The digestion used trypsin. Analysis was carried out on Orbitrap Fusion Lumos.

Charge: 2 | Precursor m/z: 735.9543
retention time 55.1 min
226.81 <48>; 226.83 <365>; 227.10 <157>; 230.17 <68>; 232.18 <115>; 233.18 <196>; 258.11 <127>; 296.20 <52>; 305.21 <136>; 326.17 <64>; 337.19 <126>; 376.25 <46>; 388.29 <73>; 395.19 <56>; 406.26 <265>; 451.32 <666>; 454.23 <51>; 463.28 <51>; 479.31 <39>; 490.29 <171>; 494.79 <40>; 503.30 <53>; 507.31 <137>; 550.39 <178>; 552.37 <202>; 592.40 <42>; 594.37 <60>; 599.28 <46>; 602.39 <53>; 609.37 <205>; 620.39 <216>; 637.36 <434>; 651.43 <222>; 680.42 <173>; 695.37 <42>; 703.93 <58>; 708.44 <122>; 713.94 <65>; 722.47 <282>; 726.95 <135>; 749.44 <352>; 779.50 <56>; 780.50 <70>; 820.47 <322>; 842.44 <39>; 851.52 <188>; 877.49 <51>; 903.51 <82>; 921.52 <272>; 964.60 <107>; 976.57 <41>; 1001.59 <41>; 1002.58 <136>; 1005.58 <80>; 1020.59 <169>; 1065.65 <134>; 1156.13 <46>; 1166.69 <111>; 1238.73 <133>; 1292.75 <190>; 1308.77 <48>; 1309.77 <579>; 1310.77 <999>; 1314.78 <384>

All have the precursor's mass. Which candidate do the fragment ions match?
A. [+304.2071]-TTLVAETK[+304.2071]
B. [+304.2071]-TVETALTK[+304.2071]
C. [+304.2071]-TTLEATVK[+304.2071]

C, i.e. [+304.2071]-TTLEATVK[+304.2071].

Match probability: 99%
Peak assignments: whole tag 305.21, b1 406.26, y1 451.32, a2 479.31, b2 507.31, y2 550.39, a3 592.40, b3-H2O 602.39, b3 620.39, y3 651.43, y4 722.47, precursor-H2O^2 726.95, b4 749.44, b5 820.47, y5 851.52, b6-H2O 903.51, b6 921.52, y6 964.60, b7-H2O 1002.58, b7 1020.59, y7 1065.65